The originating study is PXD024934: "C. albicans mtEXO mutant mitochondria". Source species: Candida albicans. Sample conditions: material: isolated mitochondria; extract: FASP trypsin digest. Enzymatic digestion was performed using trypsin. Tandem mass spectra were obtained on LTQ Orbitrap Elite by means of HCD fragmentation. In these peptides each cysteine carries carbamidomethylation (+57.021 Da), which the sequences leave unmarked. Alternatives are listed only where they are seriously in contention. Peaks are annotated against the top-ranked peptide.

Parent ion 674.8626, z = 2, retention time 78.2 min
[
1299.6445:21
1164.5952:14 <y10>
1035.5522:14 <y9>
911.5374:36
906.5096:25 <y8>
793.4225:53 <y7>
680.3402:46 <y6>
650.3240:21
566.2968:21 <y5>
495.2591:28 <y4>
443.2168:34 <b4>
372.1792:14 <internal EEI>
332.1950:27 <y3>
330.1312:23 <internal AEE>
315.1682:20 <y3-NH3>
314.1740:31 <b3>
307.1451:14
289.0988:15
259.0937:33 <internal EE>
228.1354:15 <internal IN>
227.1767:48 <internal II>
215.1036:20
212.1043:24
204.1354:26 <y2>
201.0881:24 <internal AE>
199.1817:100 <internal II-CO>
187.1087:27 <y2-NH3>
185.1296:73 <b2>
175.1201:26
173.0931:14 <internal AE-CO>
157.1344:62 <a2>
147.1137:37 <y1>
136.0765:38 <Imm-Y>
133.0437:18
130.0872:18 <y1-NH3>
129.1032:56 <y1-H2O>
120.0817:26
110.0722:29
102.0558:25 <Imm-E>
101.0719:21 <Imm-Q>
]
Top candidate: LAEEIINAYQGK (99%)
Mods: none
Precursor mass error: +5.3 ppm
Protein match: Small ribosomal subunit protein uS7m (CAALFM_C505250CA, Q5AK02)
Protein positions: 217-228